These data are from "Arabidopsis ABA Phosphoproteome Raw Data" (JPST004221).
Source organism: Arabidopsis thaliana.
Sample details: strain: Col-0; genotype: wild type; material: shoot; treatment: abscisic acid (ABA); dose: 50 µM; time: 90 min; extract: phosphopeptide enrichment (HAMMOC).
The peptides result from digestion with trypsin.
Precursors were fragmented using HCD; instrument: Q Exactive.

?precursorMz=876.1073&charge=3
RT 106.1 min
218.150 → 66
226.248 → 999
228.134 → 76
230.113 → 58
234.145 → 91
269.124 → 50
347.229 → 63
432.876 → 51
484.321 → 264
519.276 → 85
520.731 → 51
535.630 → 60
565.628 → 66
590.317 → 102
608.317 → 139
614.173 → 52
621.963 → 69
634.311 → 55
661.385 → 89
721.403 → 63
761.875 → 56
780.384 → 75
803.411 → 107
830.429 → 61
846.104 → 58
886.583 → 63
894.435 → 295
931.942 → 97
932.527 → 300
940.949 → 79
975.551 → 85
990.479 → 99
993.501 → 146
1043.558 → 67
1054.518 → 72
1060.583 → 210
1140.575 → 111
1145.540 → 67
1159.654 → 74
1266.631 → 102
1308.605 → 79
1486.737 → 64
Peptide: IKLEPFVEGQTDEFVNW[Trp->Kynurenin]ATAEAK
P(correct): 40%
Not ruled out: none of these, 60%
Measured neutral mass: 2625.300 Da
Peak annotations: 894.435 = y8; 484.321 = b4; 993.501 = y9; 1140.575 = y10; 590.317 = y6; 234.145 = b4-NH3^2+; 519.276 = y5; 940.949 = y17-H2O^2+; 780.384 = y7; 1054.518 = b18^2+; 218.150 = y2; 1486.737 = b13